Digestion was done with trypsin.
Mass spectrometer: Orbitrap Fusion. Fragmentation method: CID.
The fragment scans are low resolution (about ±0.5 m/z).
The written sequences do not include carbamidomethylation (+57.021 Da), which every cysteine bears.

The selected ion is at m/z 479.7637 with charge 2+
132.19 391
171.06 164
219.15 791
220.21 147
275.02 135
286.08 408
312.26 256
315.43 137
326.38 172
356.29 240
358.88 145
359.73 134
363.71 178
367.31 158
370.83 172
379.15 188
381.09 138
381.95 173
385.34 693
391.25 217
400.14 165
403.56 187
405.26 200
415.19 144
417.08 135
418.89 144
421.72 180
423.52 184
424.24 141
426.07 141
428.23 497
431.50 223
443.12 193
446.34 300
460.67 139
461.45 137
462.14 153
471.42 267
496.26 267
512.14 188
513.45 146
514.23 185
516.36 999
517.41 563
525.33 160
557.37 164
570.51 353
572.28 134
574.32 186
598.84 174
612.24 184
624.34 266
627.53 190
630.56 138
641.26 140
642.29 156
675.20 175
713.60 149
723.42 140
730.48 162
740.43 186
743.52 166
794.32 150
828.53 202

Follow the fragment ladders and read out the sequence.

The precursor at m/z 479.7637, charge 2+, has a neutral mass of 957.513 Da.

y-ion series, C-terminus onward, starting at 19.018 (water plus a proton):
y1 132.19: +113.17 = L/I
y2 219.15: +86.96 = S
y4 446.34: +227.19 = maybe A + R, or K/Q + V, or L/I + N; order not shown
y5 574.32: +127.98 = K/Q
From the final y ion to the whole peptide (MH+): 384.20 = a gap, not read here

b ladder as read from the N-terminus, with a proton (1.007) as the base:
b2 171.06: +170.05 = maybe A + V, or G + L/I; order not shown
b3 286.08: +115.02 = D
b4 385.34: +99.26 = V
b6 641.26: +255.92 = possibly K/Q + K/Q
b7 740.43: +99.17 = V
The whole peptide (MH+ - H2O) lies 200.08 above the last b ion, matching maybe A + E, or L/I + S, or T + V; order not shown

b 641.26 plus y 446.34 differs from the neutral mass plus two protons by 128.07 = K/Q

Partial sequence: <gap 170.05>DV(K/Q)(K/Q)VSL. Mass does not tell L from I, so L stands for either.

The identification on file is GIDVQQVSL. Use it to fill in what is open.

The gap of 170.05 is GI, calculated 170.106.
Its calculated mass is 957.513 Da, and the precursor gives 957.513.

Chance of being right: 0.99
Identified fragments:
y2	219.15
b4	385.34
b3	286.08
y1	132.19
y4	446.34
b5-17	496.26
b6-17	624.34
b7	740.43
y5	574.32
y5-17	557.37
b2	171.06
b6	641.26
b7-17	723.42